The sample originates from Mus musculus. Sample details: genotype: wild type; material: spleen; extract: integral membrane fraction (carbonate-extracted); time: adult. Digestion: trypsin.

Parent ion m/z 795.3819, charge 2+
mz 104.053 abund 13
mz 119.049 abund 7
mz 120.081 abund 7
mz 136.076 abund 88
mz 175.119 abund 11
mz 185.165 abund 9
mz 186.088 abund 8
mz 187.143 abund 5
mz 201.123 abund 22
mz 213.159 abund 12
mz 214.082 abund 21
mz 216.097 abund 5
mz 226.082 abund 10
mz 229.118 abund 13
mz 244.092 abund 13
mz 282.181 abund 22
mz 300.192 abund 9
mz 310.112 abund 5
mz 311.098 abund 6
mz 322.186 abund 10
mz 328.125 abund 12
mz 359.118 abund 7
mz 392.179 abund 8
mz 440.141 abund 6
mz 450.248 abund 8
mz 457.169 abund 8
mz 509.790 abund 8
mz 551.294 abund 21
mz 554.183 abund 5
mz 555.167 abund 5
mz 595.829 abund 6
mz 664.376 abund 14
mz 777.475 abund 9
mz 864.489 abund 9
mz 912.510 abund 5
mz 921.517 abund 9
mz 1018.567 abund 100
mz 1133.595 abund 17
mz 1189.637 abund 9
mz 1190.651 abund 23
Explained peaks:
175.119,y1+
322.186,y2+
450.248,y3+
551.294,y4+
664.376,y5+
864.489,y7+
921.517,y8+
1018.567,y9+
509.790,y9++
1133.595,y10+
214.082,b2+
328.125,b3+
457.169,b4+
310.112,b3-H2O+
311.098,b3-NH3+
440.141,b4-NH3+
554.183,b5-H2O+
555.167,b5-NH3+
186.088,a2+
201.123,SL internal
216.097,NE-CO internal
226.082,NE-H2O internal
244.092,NE internal
359.118,NED internal
120.081,imm. F
Top hit: (fo)-GQNEDPGSLLTQFR
Est. probability: 55%
Runners-up: something unlisted - 45%